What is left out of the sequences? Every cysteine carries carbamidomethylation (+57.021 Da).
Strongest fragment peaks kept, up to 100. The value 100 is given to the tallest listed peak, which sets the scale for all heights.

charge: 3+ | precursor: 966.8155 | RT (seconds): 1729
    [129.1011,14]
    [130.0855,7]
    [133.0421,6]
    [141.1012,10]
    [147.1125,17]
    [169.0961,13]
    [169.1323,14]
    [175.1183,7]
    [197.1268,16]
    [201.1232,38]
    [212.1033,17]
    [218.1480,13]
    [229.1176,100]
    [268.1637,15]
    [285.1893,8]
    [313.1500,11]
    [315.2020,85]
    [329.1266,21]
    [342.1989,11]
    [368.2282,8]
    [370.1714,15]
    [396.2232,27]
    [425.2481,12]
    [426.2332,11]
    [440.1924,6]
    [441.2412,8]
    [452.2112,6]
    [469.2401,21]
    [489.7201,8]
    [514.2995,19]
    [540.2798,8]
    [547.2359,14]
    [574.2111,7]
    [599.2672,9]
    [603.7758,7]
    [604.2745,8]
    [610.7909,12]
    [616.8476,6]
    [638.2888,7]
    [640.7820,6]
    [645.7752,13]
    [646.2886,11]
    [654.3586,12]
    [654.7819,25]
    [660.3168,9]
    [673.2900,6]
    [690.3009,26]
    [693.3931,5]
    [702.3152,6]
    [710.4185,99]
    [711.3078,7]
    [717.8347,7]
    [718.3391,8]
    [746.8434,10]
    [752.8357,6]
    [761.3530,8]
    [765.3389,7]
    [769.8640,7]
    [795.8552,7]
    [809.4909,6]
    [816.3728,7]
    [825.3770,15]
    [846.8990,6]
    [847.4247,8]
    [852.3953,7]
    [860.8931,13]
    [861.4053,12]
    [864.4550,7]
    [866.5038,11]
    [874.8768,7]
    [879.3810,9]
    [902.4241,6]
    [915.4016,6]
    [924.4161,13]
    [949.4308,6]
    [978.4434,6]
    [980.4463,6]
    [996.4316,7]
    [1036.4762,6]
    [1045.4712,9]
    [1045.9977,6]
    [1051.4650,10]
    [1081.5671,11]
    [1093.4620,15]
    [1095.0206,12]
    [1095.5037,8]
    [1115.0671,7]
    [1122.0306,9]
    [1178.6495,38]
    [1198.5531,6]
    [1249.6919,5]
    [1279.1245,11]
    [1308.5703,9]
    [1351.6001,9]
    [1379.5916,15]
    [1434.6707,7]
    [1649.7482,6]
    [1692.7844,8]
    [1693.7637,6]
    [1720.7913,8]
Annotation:
129.1011,y1-H2O
130.0855,y1-NH3
133.0421,Imm-C(cam)
141.1012,internal PA-CO
147.1125,y1
169.0961,internal PA
169.1323,internal VP-CO
197.1268,internal VP
201.1232,a2
212.1033,internal PN
218.1480,y2
229.1176,b2
268.1637,internal PVA
313.1500,internal PNT
315.2020,y3
329.1266,internal PAC
342.1989,b3
370.1714,internal PNTG
396.2232,internal PVAQ
425.2481,y9-NH3++
426.2332,y4-NH3
469.2401,internal PNTGV
514.2995,y5
610.7909,b10++
616.8476,y13-NH3++
660.3168,b11++
693.3931,y7-NH3
710.4185,y7
717.8347,b12++
718.3391,b12++ M+1
752.8357,b13-NH3++
761.3530,b13++
809.4909,y8
816.3728,b14-H2O++
825.3770,b14++
852.3953,b15-NH3++
860.8931,b15++
866.5038,y9
1036.4762,b19-H2O++
1045.4712,b19++
1095.0206,b20++
1115.0671,y21++
1178.6495,y12
1249.6919,y13
1279.1245,y24++
1434.6707,b12
1649.7482,b14
1692.7844,a15
1720.7913,b15
Peptide call: VELPACPCRHVDSQAPNTGVPVAQPAK
Assignment confidence: firm
Lower-ranked matches: none
Modifications: only the fixed ones; Molecular formula: C123H200N38O39S2; Calculated mass: 2897.4276 Da; Mass error: -1.0 ppm; Cleavages seen: 16 of 26

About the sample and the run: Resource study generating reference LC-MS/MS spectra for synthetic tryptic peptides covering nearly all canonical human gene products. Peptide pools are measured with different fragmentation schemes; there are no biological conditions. MS/MS fragmentation: HCD. Source: synthetic peptides.